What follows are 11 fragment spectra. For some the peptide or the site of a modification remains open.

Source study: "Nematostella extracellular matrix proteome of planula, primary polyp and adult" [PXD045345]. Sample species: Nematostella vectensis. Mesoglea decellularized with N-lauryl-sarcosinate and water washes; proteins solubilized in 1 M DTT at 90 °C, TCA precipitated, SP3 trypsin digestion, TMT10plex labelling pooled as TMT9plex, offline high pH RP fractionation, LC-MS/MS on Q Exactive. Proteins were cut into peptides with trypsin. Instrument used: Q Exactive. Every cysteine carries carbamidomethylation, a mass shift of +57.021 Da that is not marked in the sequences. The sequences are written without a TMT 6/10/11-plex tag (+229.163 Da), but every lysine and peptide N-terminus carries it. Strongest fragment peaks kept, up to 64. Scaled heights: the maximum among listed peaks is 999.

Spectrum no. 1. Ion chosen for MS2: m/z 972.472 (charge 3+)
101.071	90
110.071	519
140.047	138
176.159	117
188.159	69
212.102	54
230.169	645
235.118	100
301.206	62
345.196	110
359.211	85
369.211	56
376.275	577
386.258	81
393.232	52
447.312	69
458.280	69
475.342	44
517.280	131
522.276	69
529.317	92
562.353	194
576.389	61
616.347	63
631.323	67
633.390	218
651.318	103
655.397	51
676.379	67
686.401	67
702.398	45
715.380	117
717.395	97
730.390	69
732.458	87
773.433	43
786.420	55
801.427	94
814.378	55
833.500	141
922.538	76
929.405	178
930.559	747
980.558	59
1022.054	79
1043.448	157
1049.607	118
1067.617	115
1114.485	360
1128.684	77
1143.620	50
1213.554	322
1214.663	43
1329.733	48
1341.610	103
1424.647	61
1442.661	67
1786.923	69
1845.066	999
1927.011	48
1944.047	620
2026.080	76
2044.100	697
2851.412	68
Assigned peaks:
376.275 → y1+
562.353 → y2+
633.390 → y3+
732.458 → y4+
833.500 → y5+
930.559 → y6+
1067.617 → y7+
393.232 → b1+
522.276 → b2+
651.318 → b3+
814.378 → b4+
929.405 → b5+
1043.448 → b6+
1114.485 → b7+
1213.554 → b8+
1341.610 → b9+
1442.661 → b10+
1049.607 → y7-H2O+
1424.647 → b10-H2O+
235.118 → int. HP
369.211 → int. PTVA
101.071 → imm(Q)
110.071 → imm(H)
230.169 → cleaved tag
Putative peptide: YEEYDNAVQTMM(ox)QHPTVAWK
Reliability: 0.55
Other candidates: YEEYDNAVQTM(ox)MQHPTVAWK (0.45)
These differ only in where the modification sits.

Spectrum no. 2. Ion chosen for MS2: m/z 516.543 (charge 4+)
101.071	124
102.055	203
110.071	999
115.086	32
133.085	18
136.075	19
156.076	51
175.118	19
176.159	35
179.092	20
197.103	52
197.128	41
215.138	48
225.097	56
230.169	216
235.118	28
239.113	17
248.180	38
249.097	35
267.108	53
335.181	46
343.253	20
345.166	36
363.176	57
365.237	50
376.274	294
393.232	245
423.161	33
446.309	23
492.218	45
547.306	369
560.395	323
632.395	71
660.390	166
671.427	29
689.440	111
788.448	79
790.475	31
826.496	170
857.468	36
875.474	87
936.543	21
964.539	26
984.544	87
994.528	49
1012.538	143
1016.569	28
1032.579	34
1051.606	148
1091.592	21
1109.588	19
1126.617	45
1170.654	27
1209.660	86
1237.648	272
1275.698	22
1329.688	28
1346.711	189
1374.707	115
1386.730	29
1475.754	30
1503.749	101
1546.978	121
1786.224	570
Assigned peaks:
376.274 → y1+
560.395 → y3+
689.440 → y4+
826.496 → y5+
1051.606 → y7+
1275.698 → y9+
393.232 → b1+
547.306 → b3+
660.390 → b4+
788.448 → b5+
875.474 → b6+
1012.538 → b7+
1109.588 → b8+
1237.648 → b9+
1374.707 → b10+
1503.749 → b11+
671.427 → y4-H2O+
936.543 → y6-H2O+
1170.654 → y8-H2O+
1386.730 → y10-NH3+
857.468 → b6-H2O+
994.528 → b7-H2O+
365.237 → a1+
632.395 → a4+
984.544 → a7+
1209.660 → a9+
1346.711 → a10+
1475.754 → a11+
197.103 → int. SH-CO
225.097 → int. SH
235.118 → int. HP
239.113 → int. HE-CO
249.097 → int. HE-H2O
267.108 → int. HE
363.176 → int. HPQ
492.218 → int. PQHE
101.071 → imm(Q)
102.055 → imm(E)
110.071 → imm(H)
136.075 → imm(Y)
230.169 → cleaved tag
Putative peptide: YPGLQSHPQHELAK
Reliability: 0.99

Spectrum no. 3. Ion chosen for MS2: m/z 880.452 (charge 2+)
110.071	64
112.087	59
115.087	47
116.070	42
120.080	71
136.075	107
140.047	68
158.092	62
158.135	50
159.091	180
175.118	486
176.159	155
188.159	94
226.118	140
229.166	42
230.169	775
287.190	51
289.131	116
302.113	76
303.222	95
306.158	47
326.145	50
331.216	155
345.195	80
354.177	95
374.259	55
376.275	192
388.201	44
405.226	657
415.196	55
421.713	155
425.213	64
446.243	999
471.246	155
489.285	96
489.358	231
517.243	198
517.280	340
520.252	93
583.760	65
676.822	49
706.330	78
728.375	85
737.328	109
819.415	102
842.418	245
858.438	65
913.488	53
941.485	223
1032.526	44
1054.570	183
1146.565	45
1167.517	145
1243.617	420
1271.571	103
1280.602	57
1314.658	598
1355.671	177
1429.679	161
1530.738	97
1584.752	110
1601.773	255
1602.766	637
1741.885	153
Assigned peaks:
175.118 → y1+
306.158 → y2+
405.226 → y3+
520.252 → y4+
706.330 → y5+
819.415 → y6+
1032.526 → y8+
1146.565 → y9+
1243.617 → y10+
1314.658 → y11+
1429.679 → y12+
331.216 → b1+
446.243 → b2+
517.280 → b3+
728.375 → b5+
842.418 → b6+
941.485 → b7+
1054.570 → b8+
1355.671 → b10+
158.092 → y1-NH3+
289.131 → y2-NH3+
388.201 → y3-NH3+
303.222 → a1+
489.285 → a3+
913.488 → a7+
302.113 → int. WD
326.145 → int. PNN
415.196 → int. LWD
425.213 → int. PNNV
112.087 → imm(R-NH3)
159.091 → imm(W)
230.169 → cleaved tag
Putative peptide: TDAPNNVLWDVMR
Reliability: 0.99

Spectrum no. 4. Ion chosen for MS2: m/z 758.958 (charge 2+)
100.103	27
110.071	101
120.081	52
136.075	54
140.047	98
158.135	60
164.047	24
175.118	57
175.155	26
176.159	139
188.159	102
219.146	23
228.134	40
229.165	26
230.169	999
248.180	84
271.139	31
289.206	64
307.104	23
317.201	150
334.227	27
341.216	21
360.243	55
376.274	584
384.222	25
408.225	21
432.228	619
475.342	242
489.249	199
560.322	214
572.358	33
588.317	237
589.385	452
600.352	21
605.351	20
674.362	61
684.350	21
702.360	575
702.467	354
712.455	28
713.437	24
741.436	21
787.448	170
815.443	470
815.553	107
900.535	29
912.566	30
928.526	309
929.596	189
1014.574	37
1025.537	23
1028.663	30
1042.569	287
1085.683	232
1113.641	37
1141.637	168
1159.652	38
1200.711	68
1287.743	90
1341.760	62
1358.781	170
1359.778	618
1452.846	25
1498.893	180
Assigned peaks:
376.274 → y1+
475.342 → y2+
589.385 → y3+
702.467 → y4+
815.553 → y5+
929.596 → y6+
1028.663 → y7+
1085.683 → y8+
1200.711 → y9+
317.201 → b1+
432.228 → b2+
489.249 → b3+
588.317 → b4+
702.360 → b5+
815.443 → b6+
928.526 → b7+
1042.569 → b8+
1141.637 → b9+
572.358 → y3-NH3+
912.566 → y6-NH3+
684.350 → b5-H2O+
1025.537 → b8-NH3+
289.206 → a1+
560.322 → a4+
674.362 → a5+
787.448 → a6+
900.535 → a7+
1014.574 → a8+
1113.641 → a9+
228.134 → int. NI
271.139 → int. GVN
341.216 → int. NII
384.222 → int. GVNI
230.169 → cleaved tag
Putative peptide: SDGVNIINVK
Reliability: 0.99

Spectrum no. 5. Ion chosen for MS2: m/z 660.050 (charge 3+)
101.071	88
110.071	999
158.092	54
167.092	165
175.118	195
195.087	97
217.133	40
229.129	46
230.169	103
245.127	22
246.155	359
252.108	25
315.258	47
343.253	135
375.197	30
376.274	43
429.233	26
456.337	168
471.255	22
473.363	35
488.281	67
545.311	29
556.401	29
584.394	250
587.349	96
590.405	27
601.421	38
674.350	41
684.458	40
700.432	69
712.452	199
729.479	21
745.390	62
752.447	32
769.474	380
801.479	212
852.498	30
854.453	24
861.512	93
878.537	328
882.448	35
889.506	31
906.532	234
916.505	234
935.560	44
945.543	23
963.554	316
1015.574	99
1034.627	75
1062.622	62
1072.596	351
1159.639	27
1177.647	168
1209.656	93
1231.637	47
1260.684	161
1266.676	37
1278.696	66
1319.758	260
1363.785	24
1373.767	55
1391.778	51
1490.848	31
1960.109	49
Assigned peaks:
175.118 → y1+
246.155 → y2+
375.197 → y3+
488.281 → y4+
587.349 → y5+
700.432 → y6+
801.479 → y7+
916.505 → y8+
1015.574 → y9+
1072.596 → y10+
1209.656 → y11+
1266.676 → y12+
343.253 → b1+
456.337 → b2+
584.394 → b3+
712.452 → b4+
769.474 → b5+
906.532 → b6+
963.554 → b7+
1062.622 → b8+
1177.647 → b9+
1278.696 → b10+
1391.778 → b11+
1490.848 → b12+
158.092 → y1-NH3+
229.129 → y2-NH3+
471.255 → y4-NH3+
752.447 → b5-NH3+
889.506 → b6-NH3+
945.543 → b7-H2O+
1159.639 → b9-H2O+
1260.684 → b10-H2O+
1373.767 → b11-H2O+
315.258 → a1+
556.401 → a3+
684.458 → a4+
878.537 → a6+
935.560 → a7+
1034.627 → a8+
1363.785 → a11+
167.092 → int. GH-CO
195.087 → int. GH
252.108 → int. GHG
429.233 → int. VDTL
101.071 → imm(Q)
110.071 → imm(H)
230.169 → cleaved tag
Putative peptide: LLQQGHGVDTLVLEAR
Reliability: 0.99

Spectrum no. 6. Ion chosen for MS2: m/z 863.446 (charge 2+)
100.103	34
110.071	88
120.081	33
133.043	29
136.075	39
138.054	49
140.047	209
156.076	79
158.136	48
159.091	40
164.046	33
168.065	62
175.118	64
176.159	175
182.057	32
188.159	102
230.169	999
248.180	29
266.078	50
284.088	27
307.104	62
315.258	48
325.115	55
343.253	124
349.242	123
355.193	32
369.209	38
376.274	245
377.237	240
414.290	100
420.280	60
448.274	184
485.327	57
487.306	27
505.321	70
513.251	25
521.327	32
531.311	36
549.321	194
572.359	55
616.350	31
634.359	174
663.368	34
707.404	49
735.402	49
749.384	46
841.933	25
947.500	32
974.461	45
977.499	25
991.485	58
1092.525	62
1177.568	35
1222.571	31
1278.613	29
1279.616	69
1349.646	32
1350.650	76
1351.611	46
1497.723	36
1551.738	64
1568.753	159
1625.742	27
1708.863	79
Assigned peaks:
376.274 → y1+
505.321 → y2+
634.359 → y3+
749.384 → y4+
991.485 → y6+
1177.568 → y7+
1278.613 → y8+
1349.646 → y9+
377.237 → b1+
448.274 → b2+
549.321 → b3+
735.402 → b4+
977.499 → b6+
1092.525 → b7+
487.306 → y2-H2O+
616.350 → y3-H2O+
974.461 → y6-NH3+
531.311 → b3-H2O+
349.242 → a1+
420.280 → a2+
521.327 → a3+
707.404 → a4+
120.081 → imm(F)
159.091 → imm(W)
230.169 → cleaved tag
Putative peptide: FATWQNDEEK
Reliability: 0.99

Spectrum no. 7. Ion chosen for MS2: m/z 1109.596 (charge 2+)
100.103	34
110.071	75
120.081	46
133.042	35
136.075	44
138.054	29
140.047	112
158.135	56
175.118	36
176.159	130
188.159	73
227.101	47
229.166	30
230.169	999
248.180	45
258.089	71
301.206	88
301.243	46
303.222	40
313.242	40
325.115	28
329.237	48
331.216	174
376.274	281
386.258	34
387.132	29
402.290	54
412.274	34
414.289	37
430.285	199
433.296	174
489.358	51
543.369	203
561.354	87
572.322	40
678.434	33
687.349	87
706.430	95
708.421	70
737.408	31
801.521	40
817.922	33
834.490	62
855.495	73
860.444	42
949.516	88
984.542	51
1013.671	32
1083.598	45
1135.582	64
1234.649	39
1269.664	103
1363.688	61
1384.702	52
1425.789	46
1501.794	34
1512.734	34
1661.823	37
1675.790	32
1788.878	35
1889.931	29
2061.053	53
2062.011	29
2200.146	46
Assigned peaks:
376.274 → y1+
433.296 → y2+
561.354 → y3+
708.421 → y4+
855.495 → y5+
1083.598 → y7+
1269.664 → y9+
1512.734 → y11+
331.216 → b1+
430.285 → b2+
543.369 → b3+
706.430 → b4+
834.490 → b5+
949.516 → b6+
1135.582 → b8+
1234.649 → b9+
1363.688 → b10+
412.274 → b2-H2O+
303.222 → a1+
402.290 → a2+
678.434 → a4+
120.081 → imm(F)
136.075 → imm(Y)
230.169 → cleaved tag
Putative peptide: TVLYQDGEVEFFQGK
Reliability: 0.99

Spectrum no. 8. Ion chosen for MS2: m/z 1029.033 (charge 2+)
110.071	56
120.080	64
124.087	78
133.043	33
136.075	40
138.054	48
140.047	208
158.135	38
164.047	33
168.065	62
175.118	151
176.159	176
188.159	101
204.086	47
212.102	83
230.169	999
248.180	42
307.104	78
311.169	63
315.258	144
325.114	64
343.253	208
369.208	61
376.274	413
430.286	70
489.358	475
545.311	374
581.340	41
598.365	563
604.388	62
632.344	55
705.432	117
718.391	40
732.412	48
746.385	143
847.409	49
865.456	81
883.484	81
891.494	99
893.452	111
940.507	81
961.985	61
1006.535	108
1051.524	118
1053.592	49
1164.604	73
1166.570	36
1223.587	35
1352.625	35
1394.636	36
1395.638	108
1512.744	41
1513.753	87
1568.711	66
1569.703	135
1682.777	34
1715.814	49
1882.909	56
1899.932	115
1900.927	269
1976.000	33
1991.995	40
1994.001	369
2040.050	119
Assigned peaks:
376.274 → y1+
489.358 → y2+
604.388 → y3+
705.432 → y4+
891.494 → y6+
1051.524 → y7+
1164.604 → y8+
1512.744 → y11+
343.253 → b1+
430.286 → b2+
545.311 → b3+
632.344 → b4+
746.385 → b5+
893.452 → b6+
1006.535 → b7+
1166.570 → b8+
1223.587 → b9+
1352.625 → b10+
1568.711 → b12+
315.258 → a1+
718.391 → a5+
865.456 → a6+
120.080 → imm(F)
133.043 → imm(C(cam))
230.169 → cleaved tag
Putative peptide: LSDSNFLCGETDLK
Reliability: 0.99

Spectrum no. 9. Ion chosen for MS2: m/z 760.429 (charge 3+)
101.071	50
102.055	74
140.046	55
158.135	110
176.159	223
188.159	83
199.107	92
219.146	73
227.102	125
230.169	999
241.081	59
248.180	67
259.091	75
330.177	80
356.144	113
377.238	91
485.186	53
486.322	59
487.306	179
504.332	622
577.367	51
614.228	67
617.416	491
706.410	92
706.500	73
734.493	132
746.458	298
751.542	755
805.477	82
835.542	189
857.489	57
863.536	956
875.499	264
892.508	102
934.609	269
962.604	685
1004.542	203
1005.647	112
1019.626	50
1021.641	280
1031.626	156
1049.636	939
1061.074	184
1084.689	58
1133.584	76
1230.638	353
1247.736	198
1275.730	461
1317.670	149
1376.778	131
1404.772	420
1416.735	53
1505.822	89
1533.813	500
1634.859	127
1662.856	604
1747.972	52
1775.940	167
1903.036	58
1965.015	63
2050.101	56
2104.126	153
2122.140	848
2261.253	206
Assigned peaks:
504.332 → y2+
617.416 → y3+
746.458 → y4+
875.499 → y5+
1004.542 → y6+
1133.584 → y7+
1230.638 → y8+
1317.670 → y9+
1416.735 → y10+
1903.036 → y12+
377.238 → b1+
734.493 → b2+
863.536 → b3+
962.604 → b4+
1049.636 → b5+
1275.730 → b7+
1404.772 → b8+
1533.813 → b9+
1662.856 → b10+
1775.940 → b11+
486.322 → y2-H2O+
487.306 → y2-NH3+
857.489 → y5-H2O+
1031.626 → b5-H2O+
706.500 → a2+
835.542 → a3+
934.609 → a4+
1021.641 → a5+
1247.736 → a7+
1376.778 → a8+
1505.822 → a9+
1634.859 → a10+
199.107 → int. PE-CO
227.102 → int. PE
241.081 → int. EE-H2O
259.091 → int. EE
356.144 → int. PEE
485.186 → int. PEEE
614.228 → int. PEEEE
101.071 → imm(Q)
102.055 → imm(E)
230.169 → cleaved tag
Putative peptide: FKEVSPEEEELQK
Reliability: 0.99

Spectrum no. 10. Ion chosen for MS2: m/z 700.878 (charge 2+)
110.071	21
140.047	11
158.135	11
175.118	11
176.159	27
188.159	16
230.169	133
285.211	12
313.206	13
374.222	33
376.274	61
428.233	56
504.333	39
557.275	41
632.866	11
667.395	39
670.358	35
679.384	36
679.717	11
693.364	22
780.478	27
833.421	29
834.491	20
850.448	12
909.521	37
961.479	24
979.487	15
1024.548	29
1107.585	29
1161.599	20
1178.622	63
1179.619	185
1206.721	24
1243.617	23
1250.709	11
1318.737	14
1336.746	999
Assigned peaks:
376.274 → y1+
504.333 → y2+
667.395 → y3+
780.478 → y4+
909.521 → y5+
1024.548 → y6+
428.233 → b2-CH4SO+
557.275 → b3-CH4SO+
670.358 → b4-CH4SO+
833.421 → b5-CH4SO+
961.479 → b6-CH4SO+
230.169 → cleaved tag
Putative peptide: M(ox)DELYQK
Reliability: 0.90

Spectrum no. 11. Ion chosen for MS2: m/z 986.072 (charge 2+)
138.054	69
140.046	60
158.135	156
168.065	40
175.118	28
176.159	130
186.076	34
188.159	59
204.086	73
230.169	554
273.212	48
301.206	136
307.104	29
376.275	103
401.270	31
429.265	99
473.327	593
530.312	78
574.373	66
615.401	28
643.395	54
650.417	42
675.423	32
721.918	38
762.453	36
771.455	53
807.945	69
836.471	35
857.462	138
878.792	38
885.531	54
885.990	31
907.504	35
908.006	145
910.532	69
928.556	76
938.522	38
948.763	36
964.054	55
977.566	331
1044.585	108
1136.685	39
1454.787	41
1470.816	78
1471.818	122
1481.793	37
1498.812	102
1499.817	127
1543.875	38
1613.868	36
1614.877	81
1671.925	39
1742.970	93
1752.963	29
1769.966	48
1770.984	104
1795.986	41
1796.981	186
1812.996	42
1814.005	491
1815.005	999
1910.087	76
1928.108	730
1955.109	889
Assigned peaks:
376.275 → y1+
473.327 → y2+
574.373 → y3+
675.423 → y4+
762.453 → y5+
1044.585 → y8+
301.206 → b1+
429.265 → b2+
530.312 → b3+
643.395 → b4+
771.455 → b5+
1498.812 → b12+
910.532 → b6-NH3+
1481.793 → b12-NH3+
273.212 → a1+
401.270 → a2+
615.401 → a4+
1470.816 → a12+
230.169 → cleaved tag
1471.818 → a12+ 13C
1499.817 → b12+ 13C
Putative peptide: AQTIQRPGQSTTPK
Reliability: 0.99